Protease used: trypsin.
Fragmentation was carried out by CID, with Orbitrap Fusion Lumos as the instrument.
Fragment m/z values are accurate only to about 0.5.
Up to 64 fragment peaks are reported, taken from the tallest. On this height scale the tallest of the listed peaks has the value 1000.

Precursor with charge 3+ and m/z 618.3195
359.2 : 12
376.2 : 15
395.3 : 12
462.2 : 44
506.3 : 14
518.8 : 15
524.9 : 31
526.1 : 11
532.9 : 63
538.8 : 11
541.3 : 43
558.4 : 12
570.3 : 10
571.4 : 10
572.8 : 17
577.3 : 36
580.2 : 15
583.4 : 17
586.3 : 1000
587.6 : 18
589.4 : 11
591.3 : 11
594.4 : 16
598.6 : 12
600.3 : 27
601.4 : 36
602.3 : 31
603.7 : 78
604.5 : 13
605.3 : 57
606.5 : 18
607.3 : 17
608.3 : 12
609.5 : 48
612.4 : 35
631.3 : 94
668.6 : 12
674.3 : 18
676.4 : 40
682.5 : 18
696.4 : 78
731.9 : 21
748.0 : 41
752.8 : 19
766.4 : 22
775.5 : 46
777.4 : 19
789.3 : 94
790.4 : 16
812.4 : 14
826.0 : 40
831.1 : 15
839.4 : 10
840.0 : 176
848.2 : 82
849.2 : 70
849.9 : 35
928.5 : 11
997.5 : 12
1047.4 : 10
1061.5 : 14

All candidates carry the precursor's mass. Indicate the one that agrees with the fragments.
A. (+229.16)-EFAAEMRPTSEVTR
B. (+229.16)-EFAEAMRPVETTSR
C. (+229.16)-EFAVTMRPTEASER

C, which is (+229.16)-EFAVTMRPTEASER.

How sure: 0.99
Peak assignments:
462.2	y4
789.3	y7 +PTE
748.0	y13(2+)
577.3	b3 +(+229.16)-EFA
676.4	b4 +V
532.9	b7(2+) +TMR
696.4	b10(2+) +PTE
731.9	b11(2+) +A
775.5	b12(2+) +S
840.0	b13(2+) +E
766.4	b12-H2O(2+)
612.4	prec-H2O(3+)
790.4	y7 M+1